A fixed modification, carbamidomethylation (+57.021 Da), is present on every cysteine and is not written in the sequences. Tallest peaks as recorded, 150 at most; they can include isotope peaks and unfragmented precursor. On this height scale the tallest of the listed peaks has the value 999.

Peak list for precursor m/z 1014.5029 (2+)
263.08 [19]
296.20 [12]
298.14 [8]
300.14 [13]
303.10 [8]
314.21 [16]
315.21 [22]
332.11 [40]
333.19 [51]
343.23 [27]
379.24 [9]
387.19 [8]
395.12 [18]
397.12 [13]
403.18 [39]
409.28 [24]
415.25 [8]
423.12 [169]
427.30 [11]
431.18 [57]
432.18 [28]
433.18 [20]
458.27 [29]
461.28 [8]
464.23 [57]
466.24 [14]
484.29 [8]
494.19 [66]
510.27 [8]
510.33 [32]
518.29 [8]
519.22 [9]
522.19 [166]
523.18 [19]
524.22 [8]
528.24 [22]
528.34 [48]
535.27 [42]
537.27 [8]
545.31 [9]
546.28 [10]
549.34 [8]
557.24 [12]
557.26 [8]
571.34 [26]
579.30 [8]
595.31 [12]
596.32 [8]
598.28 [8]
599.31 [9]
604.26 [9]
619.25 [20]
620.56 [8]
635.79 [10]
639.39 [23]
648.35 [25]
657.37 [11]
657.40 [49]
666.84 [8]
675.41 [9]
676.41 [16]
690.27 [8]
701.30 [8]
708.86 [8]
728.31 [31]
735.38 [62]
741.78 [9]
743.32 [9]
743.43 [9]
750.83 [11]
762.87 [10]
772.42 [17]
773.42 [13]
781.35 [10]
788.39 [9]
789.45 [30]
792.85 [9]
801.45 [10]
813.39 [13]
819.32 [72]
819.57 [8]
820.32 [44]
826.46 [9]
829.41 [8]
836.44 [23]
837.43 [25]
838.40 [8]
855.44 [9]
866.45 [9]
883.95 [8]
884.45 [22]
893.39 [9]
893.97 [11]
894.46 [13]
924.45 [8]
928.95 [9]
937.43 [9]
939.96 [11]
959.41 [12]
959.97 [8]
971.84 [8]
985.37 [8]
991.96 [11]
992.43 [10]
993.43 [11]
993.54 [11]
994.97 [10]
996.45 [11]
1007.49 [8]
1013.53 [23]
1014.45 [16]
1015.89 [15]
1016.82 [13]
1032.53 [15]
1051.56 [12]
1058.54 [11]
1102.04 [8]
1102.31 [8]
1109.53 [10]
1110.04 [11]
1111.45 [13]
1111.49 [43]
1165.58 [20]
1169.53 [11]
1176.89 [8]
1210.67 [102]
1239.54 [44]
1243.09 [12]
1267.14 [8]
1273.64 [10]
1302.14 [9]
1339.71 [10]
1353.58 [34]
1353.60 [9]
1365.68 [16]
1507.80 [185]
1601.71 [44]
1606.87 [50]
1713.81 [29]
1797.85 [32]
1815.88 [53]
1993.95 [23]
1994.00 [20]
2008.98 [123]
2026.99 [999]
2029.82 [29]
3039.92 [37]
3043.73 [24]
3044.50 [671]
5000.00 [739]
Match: VLTLTFNQDCTSLAMGTR
Est. probability: 90%
Other contenders: none
Chemical formula: C85H142N24O29S2
Share of listed intensity explained: 13%
Bond coverage: 13 of 17
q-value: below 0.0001
Annotation: 296.20 b3-H2O, 314.21 b3, 333.19 y3, 409.28 b4-H2O, 427.30 b4, 464.23 y4, 510.33 b5-H2O, 528.34 b5, 535.27 y5, 648.35 y6, 657.40 b6-H2O, 675.41 b6, 735.38 y7, 750.83 y13++, 772.42 b7-NH3, 773.42 b7-NH3 iso1, 789.45 b7, 792.85 y14-NH3++, 836.44 y8, 996.45 y9, 1032.53 b9, 1111.49 y10, 1239.54 y11, 1353.58 y12, 1601.71 y14, 1797.85 y16-H2O

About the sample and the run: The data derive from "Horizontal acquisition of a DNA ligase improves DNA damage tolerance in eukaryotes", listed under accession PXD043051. The sample originates from Adineta vaga. Experimental condition: material: whole animal soluble protein extract. Proteins were subjected to digestion with trypsin. Instrument used: timsTOF Pro.